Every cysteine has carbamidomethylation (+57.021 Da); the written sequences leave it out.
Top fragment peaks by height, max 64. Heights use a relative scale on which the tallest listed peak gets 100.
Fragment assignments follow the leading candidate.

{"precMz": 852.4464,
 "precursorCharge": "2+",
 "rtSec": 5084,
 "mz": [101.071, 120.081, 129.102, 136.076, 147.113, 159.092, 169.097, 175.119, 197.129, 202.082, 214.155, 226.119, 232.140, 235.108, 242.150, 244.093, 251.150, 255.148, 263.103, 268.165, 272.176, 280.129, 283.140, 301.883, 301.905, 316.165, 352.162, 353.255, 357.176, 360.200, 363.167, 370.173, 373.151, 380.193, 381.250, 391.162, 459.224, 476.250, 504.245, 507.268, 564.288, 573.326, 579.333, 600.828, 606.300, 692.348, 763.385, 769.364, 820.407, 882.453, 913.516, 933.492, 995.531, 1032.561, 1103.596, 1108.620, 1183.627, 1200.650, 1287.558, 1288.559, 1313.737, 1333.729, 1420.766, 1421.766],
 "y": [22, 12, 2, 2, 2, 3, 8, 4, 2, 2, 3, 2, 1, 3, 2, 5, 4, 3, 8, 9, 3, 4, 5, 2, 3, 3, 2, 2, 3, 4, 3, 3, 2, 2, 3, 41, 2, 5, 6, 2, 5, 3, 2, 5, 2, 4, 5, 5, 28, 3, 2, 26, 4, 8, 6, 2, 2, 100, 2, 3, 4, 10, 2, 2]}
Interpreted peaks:
- 175.119: y1 +R
- 232.140: y2 +G
- 360.200: y4 +GA
- 507.268: y5 +F
- 564.288: y6 +G
- 692.348: y7 +Q
- 763.385: y8 +A
- 820.407: y9 +G
- 933.492: y10 +L
- 1032.561: y11 +V
- 1103.596: y12 +A
- 1200.650: y13 +P
- 600.828: y13²⁺
- 1313.737: y14 +L
- 263.103: b2 +FD
- 391.162: b3 +Q
- 504.245: b4 +L
- 1183.627: y13-NH3
- 373.151: b3-H2O
- 235.108: a2
- 363.167: a3
- 476.250: a4
- 169.097: internal PA
- 214.155: internal QL-CO
- 242.150: internal QL
- 244.093: internal DQ
- 268.165: internal PAV
- 357.176: internal DQL
- 381.250: internal LPAV
- 101.071: Q immonium
- 120.081: F immonium
Interpretation: FDQLPAVLGAQGFGAGR [secure, 99%]
Modifications: none; Elemental formula: C77H118N22O22; Monoisotopic mass: 1702.8791 Da; Cleavages seen: 14 of 16; Protein's organism: Homo sapiens; Precursor neutral mass: 1702.878 Da

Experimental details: Sample origin: Homo sapiens. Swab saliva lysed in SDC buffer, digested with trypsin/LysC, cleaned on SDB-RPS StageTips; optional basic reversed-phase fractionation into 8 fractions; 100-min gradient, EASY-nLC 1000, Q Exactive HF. Sample details: material: saliva; clinical group: healthy; fraction: 3. The proteins were cleaved with trypsin. Fragmentation = HCD.